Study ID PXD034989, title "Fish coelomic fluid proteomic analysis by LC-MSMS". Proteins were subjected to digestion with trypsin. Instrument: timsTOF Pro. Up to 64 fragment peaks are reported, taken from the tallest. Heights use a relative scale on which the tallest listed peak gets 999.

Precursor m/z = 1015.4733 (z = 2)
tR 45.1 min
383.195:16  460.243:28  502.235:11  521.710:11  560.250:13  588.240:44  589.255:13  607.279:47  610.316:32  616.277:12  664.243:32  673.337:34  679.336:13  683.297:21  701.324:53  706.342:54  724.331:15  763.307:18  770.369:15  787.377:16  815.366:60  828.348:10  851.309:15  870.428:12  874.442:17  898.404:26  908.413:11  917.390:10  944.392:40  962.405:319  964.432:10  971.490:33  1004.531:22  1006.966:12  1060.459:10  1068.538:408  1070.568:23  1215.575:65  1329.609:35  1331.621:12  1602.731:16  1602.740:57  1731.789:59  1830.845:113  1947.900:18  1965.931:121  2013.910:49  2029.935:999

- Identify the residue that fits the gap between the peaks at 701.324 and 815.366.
  The distance between the peaks is 114.042, which fits the residue mass of asparagine (N), 114.043.

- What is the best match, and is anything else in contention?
  * AQVEC(cam)LNM(ox)PPPAVM(ox)DPTK | 99%

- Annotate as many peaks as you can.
  y4 at 460.243, int(VEC(cam)L) at 502.235, a5 at 560.250, b5 at 588.240, y5-H2O at 589.255, y5 at 607.279, a6 at 673.337, b6 at 701.324, y6 at 706.342, a7 at 787.377, b7 at 815.366, y8 at 874.442, b8-CH4SO at 898.404, b8-H2O at 944.392, b8 at 962.405, y9 at 971.490, prec-NH3^2+ at 1006.966, y10 at 1068.538, y11 at 1215.575, y12 at 1329.609, y14 at 1602.731, y15 at 1731.789, y16 at 1830.845, prec at 2029.935

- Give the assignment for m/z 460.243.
  The peak at m/z 460.243 belongs to y4, i.e. the last 4 residues (DPTK), charge 1+.

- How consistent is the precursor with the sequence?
  Using the theoretical m/z of 1015.4732, one obtains an error of +0.1 ppm.

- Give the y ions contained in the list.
  y4, y5, y6, y8, y9, y10, y11, y12, y14, y15 and y16.